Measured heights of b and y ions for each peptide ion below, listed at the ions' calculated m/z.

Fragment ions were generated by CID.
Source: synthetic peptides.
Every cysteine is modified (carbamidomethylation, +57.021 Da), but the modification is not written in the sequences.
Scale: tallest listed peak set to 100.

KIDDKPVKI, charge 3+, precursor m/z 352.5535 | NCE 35
132.102 10 y1
179.110 1 b3 2+
180.136 1 y3 2+
228.663 27 y4 2+
236.624 1 b4 2+
242.186 4 b2
260.197 13 y2
292.710 58 y5 2+
300.671 6 b5 2+
350.224 3 y6 2+
357.213 23 b3
359.265 5 y3
398.732 3 b7 2+
407.737 11 y7 2+
456.318 100 y4
464.279 34 y8 2+
472.240 41 b4
584.413 1 y5
600.335 5 b5
697.388 1 b6
699.440 1 y6
796.456 1 b7
814.467 1 y7

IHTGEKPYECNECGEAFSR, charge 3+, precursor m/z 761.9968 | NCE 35
240.632 1 y4 2+
251.150 16 b2
262.151 2 y2
305.153 1 y5 2+
333.664 1 y6 2+
333.682 1 b6 2+
352.198 2 b3
382.208 1 b7 2+
409.219 4 y3
413.679 1 y7 2+
463.740 1 b8 2+
478.201 1 y8 2+
480.257 9 y4
528.261 1 b9 2+
535.222 1 y9 2+
538.262 2 b5
608.277 2 b10 2+
609.299 3 y5
615.237 2 y10 2+
665.298 3 b11 2+
666.321 15 y6
666.357 15 b6
679.759 1 y11 2+
729.820 9 b12 2+
809.817 12 y13 2+
809.835 12 b13 2+
826.351 18 y7
838.346 1 b14 2+
873.864 9 y14 2+
902.867 4 b15 2+
926.473 1 b8
938.385 5 y15 2+
955.394 6 y8
966.896 43 y16 2+
1011.920 2 b17 2+
1017.420 100 y17 2+
1055.436 3 b18 2+
1055.516 3 b9
1069.437 5 y9
1085.949 1 y18 2+
1215.546 1 b10
1229.467 3 y10
1329.589 1 b11
1358.510 1 y11
1458.632 1 b12
1521.573 1 y12
1618.626 3 y13
1618.662 3 b13
1746.721 1 y14

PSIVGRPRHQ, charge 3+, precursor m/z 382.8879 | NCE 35
147.076 4 y1
185.092 7 b2
220.622 1 y3 2+
269.148 1 y4 2+
284.135 1 y2
298.176 4 b3
305.687 3 b6 2+
347.199 1 y5 2+
354.214 1 b7 2+
375.710 5 y6 2+
397.245 1 b4
425.244 17 y7 2+
432.264 2 b8 2+
440.236 1 y3
454.266 1 b5
481.786 42 y8 2+
500.794 11 b9 2+
525.302 100 y9 2+
537.289 3 y4
610.367 1 b6
693.390 1 y5
707.420 1 b7
750.412 1 y6
863.521 1 b8

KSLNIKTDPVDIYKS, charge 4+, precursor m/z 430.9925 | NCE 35
199.108 6 y3 2+
216.134 1 b2
222.134 1 b4 2+
228.818 4 b6 3+
234.145 1 y2
255.650 5 y4 2+
262.501 1 b7 3+
313.163 17 y5 2+
329.218 1 b3
333.194 4 b9 3+
362.697 1 y6 2+
366.217 54 b10 3+
389.208 1 y10 3+
393.248 2 b7 2+
397.208 21 y3
404.559 24 b11 3+
411.224 1 y7 2+
442.254 10 b12 3+
443.261 1 b4
450.761 16 b8 2+
464.917 1 y12 3+
468.737 2 y8 2+
496.608 1 b13 3+
499.287 100 b9 2+
510.292 12 y4
519.261 1 y9 2+
539.307 21 b14 3+
548.822 40 b10 2+
556.345 7 b5
583.309 1 y10 2+
606.335 43 b11 2+
625.319 87 y5
662.877 1 b12 2+
684.440 1 b6
724.388 1 y6
744.409 5 b13 2+
753.414 1 y13 2+
900.515 1 b8

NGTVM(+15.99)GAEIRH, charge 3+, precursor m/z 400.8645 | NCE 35
156.077 13 y1
172.072 9 b2
213.135 6 y3 2+
273.119 9 b3
277.656 4 y4 2+
312.178 4 y2
341.685 26 y6 2+
372.188 4 b4
415.203 40 y7 2+
425.262 7 y3
464.737 100 y8 2+
515.261 65 y9 2+
519.223 2 b5
523.258 13 b10 2+
543.772 27 y10 2+
554.305 11 y4
576.245 2 b6
647.282 2 b7
682.363 1 y6
776.324 1 b8

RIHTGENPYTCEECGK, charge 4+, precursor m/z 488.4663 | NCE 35
147.113 4 y1
170.105 1 b4 3+
189.112 2 b5 3+
204.129 8 b3 2+
204.134 8 y2
232.126 2 b6 3+
247.107 2 y4 2+
254.653 4 b4 2+
270.140 3 b7 3+
270.192 3 b2
283.164 3 b5 2+
302.491 9 b8 3+
347.685 100 b6 2+
356.846 35 b9 3+
364.165 8 y3
390.528 93 b10 3+
391.644 30 y6 2+
404.707 59 b7 2+
407.251 27 b3
442.168 40 y7 2+
443.872 13 b11 3+
453.233 55 b8 2+
493.208 7 y4
508.299 3 b4
523.700 5 y8 2+
529.900 11 b13 3+
534.765 34 b9 2+
561.224 5 y14 3+
565.320 4 b5
572.226 11 y9 2+
583.244 11 b14 3+
585.289 36 b10 2+
602.251 26 b15 3+
622.250 32 y5
629.247 3 y10 2+
665.304 11 b11 2+
694.363 3 b6
722.279 1 y12 2+
729.825 3 b12 2+
772.803 2 y13 2+
782.281 37 y6
794.346 3 b13 2+
808.406 2 b7
841.333 1 y14 2+
874.362 1 b14 2+
883.328 40 y7
897.875 1 y15 2+
902.872 1 b15 2+
905.459 1 b8
1046.392 1 y8

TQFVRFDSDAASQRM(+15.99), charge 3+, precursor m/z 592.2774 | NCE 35
166.053 1 y1
225.610 1 y3 2+
230.114 16 b2
269.126 4 y4 2+
304.645 4 y5 2+
316.679 1 b5 2+
322.154 7 y2
340.163 3 y6 2+
377.182 4 b3
390.214 1 b6 2+
397.677 2 y7 2+
441.193 4 y8 2+
447.727 5 b7 2+
450.213 21 y3
476.250 3 b4
491.243 3 b8 2+
498.706 3 y9 2+
537.245 60 y4
548.757 18 b9 2+
572.240 4 y10 2+
584.275 2 b10 2+
608.282 34 y5
619.794 21 b11 2+
632.352 3 b5
650.291 7 y11 2+
663.310 14 b12 2+
679.319 10 y6
699.825 21 y12 2+
727.339 7 b13 2+
773.359 100 y13 2+
779.420 1 b6
794.346 3 y7
805.390 41 b14 2+
837.389 1 y14 2+
881.378 4 y8
894.447 3 b7
981.479 2 b8
996.405 1 y9
1096.506 3 b9
1143.474 1 y10
1167.543 3 b10
1238.580 1 b11
1299.575 1 y11
1325.612 1 b12
1398.643 1 y12

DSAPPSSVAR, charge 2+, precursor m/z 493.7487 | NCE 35
175.119 1 y1
203.066 1 b2
246.156 1 y2
260.148 1 y5 2+
274.103 3 b3
308.674 1 y6 2+
345.224 1 y3
357.201 100 y7 2+
371.156 2 b4
392.719 10 y8 2+
432.257 1 y4
436.235 1 y9 2+
468.209 1 b5
519.289 1 y5
555.241 1 b6
616.341 4 y6
642.273 1 b7
713.394 20 y7
741.341 1 b8
784.431 2 y8
812.378 1 b9

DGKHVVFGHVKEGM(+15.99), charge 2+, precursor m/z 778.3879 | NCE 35
223.075 1 y2
301.151 2 b3
352.117 2 y3
387.184 1 y7 2+
392.211 1 b7 2+
438.210 2 b4
480.212 20 y4
489.251 2 b9 2+
510.253 1 y9 2+
537.278 21 b5
538.785 7 b10 2+
559.787 1 y10 2+
579.281 13 y5
602.833 10 b11 2+
628.316 33 y11 2+
636.346 25 b6
667.354 15 b12 2+
692.364 9 y12 2+
695.865 25 b13 2+
716.340 12 y6
720.874 100 y13 2+
773.361 1 y7
783.415 4 b7
840.436 7 b8
920.429 44 y8
977.495 12 b9
1019.498 48 y9
1076.564 22 b10
1118.566 21 y10
1204.659 9 b11
1255.625 13 y11
1333.701 1 b12
1383.720 1 y12
1390.723 1 b13

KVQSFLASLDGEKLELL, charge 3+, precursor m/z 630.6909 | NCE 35
178.618 1 b3 2+
228.171 1 b2
245.186 5 y2
308.207 1 y5 2+
352.211 1 b6 2+
356.229 1 b3
374.229 1 y3
401.239 1 y7 2+
431.245 1 b8 2+
443.261 1 b4
458.753 1 y8 2+
487.313 3 y4
487.787 3 b9 2+
515.295 1 y9 2+
545.301 4 b10 2+
573.811 2 b11 2+
590.330 1 b5
594.330 1 y11 2+
615.408 2 y5
638.333 1 b12 2+
650.872 1 y12 2+
702.380 6 b13 2+
703.414 2 b6
724.406 1 y13 2+
744.450 1 y6
758.922 6 b14 2+
767.922 1 y14 2+
774.451 2 b7
801.472 5 y7
823.443 81 b15 2+
861.483 1 b8
879.985 100 b16 2+
916.499 5 y8
974.567 1 b9
1029.583 1 y9
1089.594 1 b10
1116.615 1 y10
1146.615 1 b11
1187.652 1 y11
1275.658 1 b12
1403.753 1 b13

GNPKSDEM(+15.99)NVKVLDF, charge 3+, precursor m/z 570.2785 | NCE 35
166.086 6 y1
172.072 2 b2
199.113 3 b4 2+
269.124 1 b3
281.113 10 y2
300.143 1 b6 2+
311.184 1 y5 2+
394.197 2 y3
397.219 2 b4
417.740 1 y7 2+
438.182 8 b8 2+
484.251 4 b5
491.257 4 y8 2+
493.266 4 y4
495.203 8 b9 2+
544.737 26 b10 2+
555.779 20 y9 2+
599.278 4 b6
613.292 1 y10 2+
621.361 21 y5
656.808 2 y11 2+
658.319 7 b12 2+
714.861 40 b13 2+
720.429 6 y6
720.856 6 y12 2+
728.321 3 b7
769.382 49 y13 2+
772.375 100 b14 2+
826.403 1 y14 2+
834.472 4 y7
875.356 2 b8
981.507 1 y8
989.399 1 b9
1088.468 1 b10
1216.563 1 b11
1225.577 1 y10

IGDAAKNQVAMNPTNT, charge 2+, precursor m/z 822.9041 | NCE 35
234.108 1 y2
286.140 1 b3
335.156 2 y3
357.177 1 b4
428.214 6 b5
432.209 54 y4
449.243 1 b9 2+
546.252 41 y5
550.282 1 b11 2+
556.309 5 b6
607.303 4 b12 2+
609.301 1 y11 2+
644.819 1 y12 2+
655.830 2 b13 2+
670.352 4 b7
677.292 13 y6
680.338 4 y13 2+
706.354 6 b14 2+
737.851 2 y14 2+
748.329 40 y7
763.375 37 b15 2+
766.362 2 y15 2+
798.410 12 b8
847.398 9 y8
897.479 76 b9
968.516 30 b10
975.456 2 y9
1089.499 7 y10
1099.556 91 b11
1213.599 100 b12
1217.594 7 y11
1288.631 3 y12
1310.652 1 b13
1359.669 1 y13
1411.700 3 b14
1474.695 1 y14
1525.743 1 b15
1531.717 1 y15

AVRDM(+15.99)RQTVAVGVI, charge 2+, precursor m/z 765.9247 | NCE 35
231.170 2 y2
288.192 2 y3
327.214 14 b3
387.260 2 y4
437.222 5 b7 2+
442.241 100 b4
458.297 4 y5
537.280 8 b9 2+
545.308 3 y10 2+
557.366 4 y6
572.798 19 b10 2+
589.276 7 b5
622.332 17 b11 2+
650.843 15 b12 2+
658.413 64 y7
700.377 79 b13 2+
730.406 22 y13 2+
745.377 8 b6
873.436 2 b7
942.573 7 y9
974.484 10 b8
1089.609 72 y10
1144.589 1 b10
1204.635 3 y11
1243.658 1 b11
1300.679 1 b12
1360.737 1 y12
1399.747 1 b13